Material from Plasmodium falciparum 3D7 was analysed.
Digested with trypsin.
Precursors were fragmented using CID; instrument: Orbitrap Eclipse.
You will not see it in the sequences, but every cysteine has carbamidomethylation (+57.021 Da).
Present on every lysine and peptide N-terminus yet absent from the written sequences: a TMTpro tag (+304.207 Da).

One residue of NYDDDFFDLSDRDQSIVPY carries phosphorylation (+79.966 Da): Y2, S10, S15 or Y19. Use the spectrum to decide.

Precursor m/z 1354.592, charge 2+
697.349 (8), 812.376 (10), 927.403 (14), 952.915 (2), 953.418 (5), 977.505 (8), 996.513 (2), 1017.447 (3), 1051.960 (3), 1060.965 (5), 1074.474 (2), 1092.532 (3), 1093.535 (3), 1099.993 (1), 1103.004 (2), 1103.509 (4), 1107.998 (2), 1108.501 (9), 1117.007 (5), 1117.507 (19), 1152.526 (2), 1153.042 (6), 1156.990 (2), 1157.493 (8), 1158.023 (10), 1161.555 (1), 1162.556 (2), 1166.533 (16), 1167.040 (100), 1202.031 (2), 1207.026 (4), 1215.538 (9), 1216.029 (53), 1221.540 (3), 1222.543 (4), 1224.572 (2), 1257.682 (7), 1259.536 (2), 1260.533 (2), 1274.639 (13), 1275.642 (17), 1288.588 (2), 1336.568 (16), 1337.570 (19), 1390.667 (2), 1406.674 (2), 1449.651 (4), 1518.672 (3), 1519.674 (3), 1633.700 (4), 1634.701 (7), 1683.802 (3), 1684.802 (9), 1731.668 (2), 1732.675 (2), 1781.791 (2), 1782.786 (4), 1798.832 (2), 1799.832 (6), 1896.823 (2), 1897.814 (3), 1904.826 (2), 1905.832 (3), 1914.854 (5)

Compatible with y8 at 977.505, y9 at 1092.532 and b11 at 1731.668: S10. Not compatible: S15. On the basis of b4 at 812.376, b5 at 927.403 and b8 at 1336.568, the site that fits is S10, not Y2. S10 accounts for y8 at 977.505, y9 at 1092.532 and b11 at 1731.668, which Y19 cannot do. With the modification at S10, the peptide reads NYDDDFFDLS[+79.9663]DRDQSIVPY.

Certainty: 0.99
Identified fragments: 697.349 b3 | 812.376 b4 | 927.403 b5 | 952.915 b13-H3PO4++ | 977.505 y8 | 1074.474 b6 | 1092.532 y9 | 1093.535 y9 13C | 1117.007 b16-H3PO4++ | 1156.990 b16-H2O++ | 1161.555 y10-H3PO4 | 1166.533 b17-H3PO4++ | 1215.538 b17++ | 1221.540 b7 | 1222.543 b7 13C | 1259.536 y10 | 1260.533 y10 13C | 1274.639 y11-H3PO4 | 1275.642 y11-H3PO4 13C | 1336.568 b8 | 1337.570 b8 13C | 1449.651 b9 | 1518.672 b10-H3PO4 | 1519.674 b10-H3PO4 13C | 1633.700 b11-H3PO4 | 1634.701 y13 | 1683.802 y14-H3PO4 | 1731.668 b11 | 1732.675 b11 13C | 1781.791 y14 | 1798.832 y15-H3PO4 | 1896.823 y15 | 1897.814 y15 13C | 1904.826 b13-H3PO4 | 1905.832 b13-H3PO4 13C